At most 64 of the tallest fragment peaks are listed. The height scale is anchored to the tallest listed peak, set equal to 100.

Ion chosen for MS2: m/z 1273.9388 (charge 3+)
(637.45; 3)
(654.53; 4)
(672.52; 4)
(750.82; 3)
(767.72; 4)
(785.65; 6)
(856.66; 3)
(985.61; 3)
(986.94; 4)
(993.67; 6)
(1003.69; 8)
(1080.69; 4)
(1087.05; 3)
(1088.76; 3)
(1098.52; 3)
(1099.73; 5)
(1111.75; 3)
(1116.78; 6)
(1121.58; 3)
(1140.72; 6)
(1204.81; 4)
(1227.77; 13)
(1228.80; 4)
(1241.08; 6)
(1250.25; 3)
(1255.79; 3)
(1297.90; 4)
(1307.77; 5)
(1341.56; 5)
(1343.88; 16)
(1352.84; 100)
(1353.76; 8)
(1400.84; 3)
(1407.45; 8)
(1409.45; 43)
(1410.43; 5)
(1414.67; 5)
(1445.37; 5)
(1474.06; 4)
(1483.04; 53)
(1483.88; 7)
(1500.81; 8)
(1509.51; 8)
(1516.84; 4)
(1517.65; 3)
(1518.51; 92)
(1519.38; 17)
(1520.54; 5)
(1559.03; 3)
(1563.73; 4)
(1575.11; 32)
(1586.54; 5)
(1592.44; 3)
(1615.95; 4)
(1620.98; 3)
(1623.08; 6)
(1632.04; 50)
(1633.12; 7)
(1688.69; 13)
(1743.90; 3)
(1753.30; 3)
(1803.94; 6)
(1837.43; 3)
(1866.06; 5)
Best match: TLTEINIAFLPYESQVYSLDSADSFQSFYSPHK with a sodium ion in place of a proton (+21.982 Da); the site is not settled 40%
Observed mass: 3818.795 Da
Assigned peaks:
mz,ion
654.53,b6-H2O
672.52,b6
785.65,b7
856.66,b8
985.61,b9-H2O
993.67,y8
1003.69,b9
1099.73,b10-NH3
1116.78,b10
1140.72,y9
1227.77,y10
1228.80,y10 M+1
1343.88,y23-H2O++
1352.84,y23++
1409.45,y24++
1483.04,y25++
1500.81,y13
1518.51,y26++
1575.11,y27++
1615.95,y14
1632.04,y28++
1688.69,y29++
1837.43,b32++

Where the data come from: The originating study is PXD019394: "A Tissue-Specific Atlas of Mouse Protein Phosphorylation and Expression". Origin (species): Mus musculus. Conditions of this sample: run type: fraction series; material: brain; extract: whole proteome, in-gel tryptic digest; fraction: 7. Protease used: trypsin. Instrument: LTQ Orbitrap (fragmentation by CID). MS2 resolution: low (0.5 m/z tolerance).